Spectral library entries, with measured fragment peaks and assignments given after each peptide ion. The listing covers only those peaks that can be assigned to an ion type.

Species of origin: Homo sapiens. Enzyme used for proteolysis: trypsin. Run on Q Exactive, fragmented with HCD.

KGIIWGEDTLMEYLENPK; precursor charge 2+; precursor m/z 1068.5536
147.114   21 (y1)
244.169   100 (y2)
299.209   33 (b3)
341.185   20 (y3-NH3)
358.212   41 (y3)
412.298   68 (b4)
487.252   27 (y4)
598.373   33 (b5)
899.475   21 (b8)
1023.480   29 (y8)
1060.015   37 (p-NH3²⁺)
1237.596   31 (y10)
1373.690   22 (b12)
1519.699   20 (b13-NH3)
1536.775   21 (b13)
1538.698   89 (y13)
Conf.: 99%